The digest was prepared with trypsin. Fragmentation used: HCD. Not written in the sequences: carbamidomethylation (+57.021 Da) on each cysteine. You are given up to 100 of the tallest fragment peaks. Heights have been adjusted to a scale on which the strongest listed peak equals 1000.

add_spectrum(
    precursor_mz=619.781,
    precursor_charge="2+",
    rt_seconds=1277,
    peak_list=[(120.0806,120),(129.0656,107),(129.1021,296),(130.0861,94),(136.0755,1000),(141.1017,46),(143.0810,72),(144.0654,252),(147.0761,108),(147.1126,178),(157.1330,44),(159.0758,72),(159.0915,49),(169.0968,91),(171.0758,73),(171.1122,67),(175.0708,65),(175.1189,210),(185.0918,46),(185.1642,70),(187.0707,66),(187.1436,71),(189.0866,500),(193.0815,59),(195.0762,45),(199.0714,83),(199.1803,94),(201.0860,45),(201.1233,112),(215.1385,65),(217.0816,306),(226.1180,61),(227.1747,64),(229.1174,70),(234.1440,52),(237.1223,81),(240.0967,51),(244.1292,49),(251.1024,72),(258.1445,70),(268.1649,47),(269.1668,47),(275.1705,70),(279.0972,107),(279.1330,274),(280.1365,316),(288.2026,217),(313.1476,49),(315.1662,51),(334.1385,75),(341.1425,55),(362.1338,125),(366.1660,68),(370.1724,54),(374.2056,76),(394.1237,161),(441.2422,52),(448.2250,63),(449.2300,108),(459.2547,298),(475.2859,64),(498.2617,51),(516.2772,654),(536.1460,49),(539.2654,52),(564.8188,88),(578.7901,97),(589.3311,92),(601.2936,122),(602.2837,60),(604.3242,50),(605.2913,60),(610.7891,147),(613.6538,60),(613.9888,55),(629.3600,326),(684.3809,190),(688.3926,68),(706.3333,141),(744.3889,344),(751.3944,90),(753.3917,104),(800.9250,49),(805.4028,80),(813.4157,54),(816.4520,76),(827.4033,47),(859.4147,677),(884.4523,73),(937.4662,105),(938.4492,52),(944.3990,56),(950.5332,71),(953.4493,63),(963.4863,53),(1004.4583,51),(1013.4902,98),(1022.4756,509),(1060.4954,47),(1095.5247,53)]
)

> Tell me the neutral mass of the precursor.
First m/z − 1.00728, then × 2: 1237.547 Da.

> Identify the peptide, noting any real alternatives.
DTYDDLGPSQK - 0.99

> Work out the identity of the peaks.
129.1021 y1-H2O | 130.0861 y1-NH3 | 136.0755 imm. Y | 147.1126 y1 | 171.1122 int. LG | 185.0918 int. PS | 189.0866 a2 | 199.0714 b2-H2O | 201.1233 int. DL-CO | 217.0816 b2 | 229.1174 int. DL | 251.1024 int. YD-CO | 258.1445 y2-NH3 | 268.1649 int. LGP | 275.1705 y2 | 279.0972 int. YD | 313.1476 int. PSQ | 362.1338 b3-H2O | 370.1724 int. GPSQ | 394.1237 int. YDD | 441.2422 y4-H2O | 459.2547 y4 | 498.2617 y5-H2O | 516.2772 y5 | 629.3600 y6 | 744.3889 y7 | 859.4147 y8 | 1004.4583 y9-H2O | 1022.4756 y9

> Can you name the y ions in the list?
y1, y2, y4, y5, y6, y7, y8 and y9.